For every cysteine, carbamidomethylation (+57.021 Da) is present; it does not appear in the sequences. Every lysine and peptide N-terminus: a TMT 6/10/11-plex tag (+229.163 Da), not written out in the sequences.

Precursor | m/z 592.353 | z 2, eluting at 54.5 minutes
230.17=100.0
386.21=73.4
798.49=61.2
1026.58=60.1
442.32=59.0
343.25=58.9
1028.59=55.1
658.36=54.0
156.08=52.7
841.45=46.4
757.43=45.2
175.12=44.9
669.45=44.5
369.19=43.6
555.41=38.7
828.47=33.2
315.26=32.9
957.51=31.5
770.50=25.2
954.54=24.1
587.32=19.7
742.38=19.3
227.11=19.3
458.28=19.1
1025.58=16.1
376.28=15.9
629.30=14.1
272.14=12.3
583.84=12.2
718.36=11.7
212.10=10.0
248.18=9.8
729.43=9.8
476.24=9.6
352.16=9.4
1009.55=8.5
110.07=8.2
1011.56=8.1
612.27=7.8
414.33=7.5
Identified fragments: 175.12 [y_1], 212.10 [internal PN], 230.17 [whole tag], 272.14 [y_2-NH3], 315.26 [a_1], 343.25 [b_1], 369.19 [y_3-NH3], 386.21 [y_3], 414.33 [a_2], 442.32 [b_2], 555.41 [b_3], 583.84 [parent-NH3++], 612.27 [y_5-NH3], 629.30 [y_5], 669.45 [b_4], 742.38 [y_6], 770.50 [a_5], 798.49 [b_5], 841.45 [y_7]
Interpretation: LVINEPNR, 99%
Mods: only the fixed ones
Chemical formula: C49[13C]4H91N14[15N]O15
Calculated monoisotopic mass: 1182.6924 Da
Intensity explained: 58%
Source protein: Harmonin (Ush1c, Q9ES64)
Position in protein: 48-55
Organism: Mus musculus

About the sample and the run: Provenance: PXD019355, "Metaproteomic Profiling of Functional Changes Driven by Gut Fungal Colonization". Sample origin: Mus musculus. Sample details: material: jejunal tissue. Digestion protease: trypsin. The mass spectrometer used was Orbitrap Fusion Lumos, with HCD as the fragmentation method.